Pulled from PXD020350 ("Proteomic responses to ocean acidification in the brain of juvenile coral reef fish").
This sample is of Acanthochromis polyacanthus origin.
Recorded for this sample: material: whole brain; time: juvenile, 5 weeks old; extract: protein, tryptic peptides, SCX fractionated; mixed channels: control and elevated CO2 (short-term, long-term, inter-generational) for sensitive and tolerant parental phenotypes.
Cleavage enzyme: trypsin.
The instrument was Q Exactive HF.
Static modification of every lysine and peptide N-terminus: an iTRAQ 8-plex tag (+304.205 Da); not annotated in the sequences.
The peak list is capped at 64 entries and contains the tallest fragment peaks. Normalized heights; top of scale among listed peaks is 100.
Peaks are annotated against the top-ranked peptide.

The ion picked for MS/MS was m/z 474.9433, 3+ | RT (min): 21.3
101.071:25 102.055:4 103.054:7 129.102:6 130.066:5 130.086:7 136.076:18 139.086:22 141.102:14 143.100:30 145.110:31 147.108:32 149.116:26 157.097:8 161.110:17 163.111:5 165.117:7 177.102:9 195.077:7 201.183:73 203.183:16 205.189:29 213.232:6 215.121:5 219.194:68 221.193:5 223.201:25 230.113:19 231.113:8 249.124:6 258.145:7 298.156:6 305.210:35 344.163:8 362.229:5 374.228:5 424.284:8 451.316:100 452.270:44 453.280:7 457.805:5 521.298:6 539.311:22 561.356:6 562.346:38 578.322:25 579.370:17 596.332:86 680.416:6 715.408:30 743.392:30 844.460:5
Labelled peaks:
| m/z | ion |
|---|---|
| 101.071 | immonium Q |
| 305.210 | intact tag |
| 424.284 | a(1) |
| 451.316 | y(1) |
| 521.298 | b(2)-H2O |
| 539.311 | b(2) |
| 562.346 | y(2)-NH3 |
| 578.322 | b(3)-H2O |
| 579.370 | y(2) |
| 596.332 | b(3) |
| 680.416 | y(3) |
| 715.408 | a(4) |
| 743.392 | b(4) |
| 844.460 | b(5) |
Best hit: FSGFTQK, probability 0.99
Formula: C52[13C]14H103N15[15N]2O17 | Mass error: -3.3 ppm | Share of listed intensity explained: 42% | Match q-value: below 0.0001 | Protein: Cytochrome c oxidase subunit 7A2-like, mitochondrial (A0A3Q1EZU5) | Location: 5-11 | Species: Acanthochromis polyacanthus | Precursor neutral mass: 1421.808 Da